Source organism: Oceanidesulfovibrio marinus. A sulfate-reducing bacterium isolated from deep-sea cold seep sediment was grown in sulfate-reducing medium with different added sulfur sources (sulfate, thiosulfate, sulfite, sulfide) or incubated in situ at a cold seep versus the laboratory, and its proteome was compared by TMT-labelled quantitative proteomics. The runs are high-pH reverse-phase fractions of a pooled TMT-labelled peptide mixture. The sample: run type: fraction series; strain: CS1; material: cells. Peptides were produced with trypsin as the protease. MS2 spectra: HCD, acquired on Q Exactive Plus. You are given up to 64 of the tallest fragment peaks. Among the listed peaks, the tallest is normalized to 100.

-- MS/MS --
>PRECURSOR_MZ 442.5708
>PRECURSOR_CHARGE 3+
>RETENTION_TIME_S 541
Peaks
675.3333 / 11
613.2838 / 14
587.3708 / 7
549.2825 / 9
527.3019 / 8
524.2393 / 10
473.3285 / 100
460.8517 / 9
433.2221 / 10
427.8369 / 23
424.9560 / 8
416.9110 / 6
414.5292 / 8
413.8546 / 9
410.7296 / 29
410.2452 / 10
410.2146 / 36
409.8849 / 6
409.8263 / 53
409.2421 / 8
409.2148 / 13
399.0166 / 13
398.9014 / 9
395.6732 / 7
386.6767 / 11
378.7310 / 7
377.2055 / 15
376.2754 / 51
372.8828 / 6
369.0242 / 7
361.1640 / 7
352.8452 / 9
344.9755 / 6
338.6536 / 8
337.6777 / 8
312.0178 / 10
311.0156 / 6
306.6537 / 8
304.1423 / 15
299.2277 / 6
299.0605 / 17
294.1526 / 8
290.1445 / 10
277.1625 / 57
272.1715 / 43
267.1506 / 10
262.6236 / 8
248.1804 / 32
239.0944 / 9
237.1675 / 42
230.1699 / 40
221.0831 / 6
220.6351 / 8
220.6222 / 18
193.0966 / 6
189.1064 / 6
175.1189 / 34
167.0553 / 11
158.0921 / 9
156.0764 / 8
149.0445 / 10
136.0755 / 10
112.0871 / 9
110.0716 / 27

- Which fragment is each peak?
  intact tag (230.1699), y2²⁺ (237.1675), y1 (376.2754), b1 (377.2055), y2 (473.3285), b2 (524.2393), y3 (587.3708), b4-CH4SO (675.3333)

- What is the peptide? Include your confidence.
  [TMT6plex]-M[Oxidation]M[Oxidation]TNNPK[TMT6plex]
How sure: secure